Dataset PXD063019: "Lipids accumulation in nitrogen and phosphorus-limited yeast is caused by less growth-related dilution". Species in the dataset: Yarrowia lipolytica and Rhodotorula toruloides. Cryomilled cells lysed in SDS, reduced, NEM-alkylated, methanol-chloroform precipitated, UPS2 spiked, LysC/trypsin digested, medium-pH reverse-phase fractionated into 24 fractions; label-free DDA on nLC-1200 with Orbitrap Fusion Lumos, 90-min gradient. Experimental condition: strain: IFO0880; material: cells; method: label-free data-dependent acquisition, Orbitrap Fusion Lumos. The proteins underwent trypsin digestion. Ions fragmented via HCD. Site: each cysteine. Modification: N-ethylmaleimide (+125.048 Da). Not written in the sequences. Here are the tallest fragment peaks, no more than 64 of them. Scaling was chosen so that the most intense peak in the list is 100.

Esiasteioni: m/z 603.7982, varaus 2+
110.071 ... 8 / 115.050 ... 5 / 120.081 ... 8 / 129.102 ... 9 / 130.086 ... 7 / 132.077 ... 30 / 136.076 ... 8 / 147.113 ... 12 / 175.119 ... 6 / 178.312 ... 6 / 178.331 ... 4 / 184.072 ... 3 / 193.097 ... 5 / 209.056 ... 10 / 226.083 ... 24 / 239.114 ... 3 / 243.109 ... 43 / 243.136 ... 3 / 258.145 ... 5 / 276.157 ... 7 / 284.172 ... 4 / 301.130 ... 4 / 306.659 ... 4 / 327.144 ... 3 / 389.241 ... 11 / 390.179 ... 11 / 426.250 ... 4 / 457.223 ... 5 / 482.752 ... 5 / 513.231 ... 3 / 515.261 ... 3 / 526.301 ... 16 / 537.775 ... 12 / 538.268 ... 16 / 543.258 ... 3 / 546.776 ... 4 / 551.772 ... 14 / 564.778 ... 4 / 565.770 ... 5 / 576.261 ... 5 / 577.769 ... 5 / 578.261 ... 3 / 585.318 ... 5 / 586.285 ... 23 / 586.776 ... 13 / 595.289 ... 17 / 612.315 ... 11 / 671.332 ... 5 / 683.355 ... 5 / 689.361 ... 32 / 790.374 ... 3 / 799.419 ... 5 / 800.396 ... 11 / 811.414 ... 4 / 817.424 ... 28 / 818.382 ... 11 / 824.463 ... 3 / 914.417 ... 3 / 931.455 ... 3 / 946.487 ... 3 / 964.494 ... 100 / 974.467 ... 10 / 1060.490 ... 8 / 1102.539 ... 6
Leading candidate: NQFQYHLEK, 0.99
Modified residues: none
Calculated monoisotopic mass: 1205.5829 Da
Mass error: -0.9 ppm
Cleavages seen: 8 of 8
Measured neutral mass: 1205.582 Da
Explained peaks:
* 110.07 = immonium H
* 120.08 = immonium F
* 129.10 = y1-H2O
* 130.09 = y1-NH3
* 136.08 = immonium Y
* 147.11 = y1
* 226.08 = b2-NH3
* 243.11 = b2
* 243.14 = internal-LE
* 258.15 = y2-H2O
* 276.16 = y2
* 301.13 = internal-YH
* 389.24 = y3
* 390.18 = b3
* 457.22 = b7-H2O++
* 482.75 = y7++
* 526.30 = y4
* 537.78 = y8-H2O++
* 538.27 = y8-NH3++
* 543.26 = internal-YHLE
* 546.78 = y8++
* 576.26 = internal-FQYH
* 595.29 = prec-NH3++
* 689.36 = y5
* 799.42 = y6-H2O
* 800.40 = y6-NH3
* 817.42 = y6
* 914.42 = b7-NH3
* 931.46 = b7
* 946.49 = y7-H2O
* 964.49 = y7
* 1060.49 = b8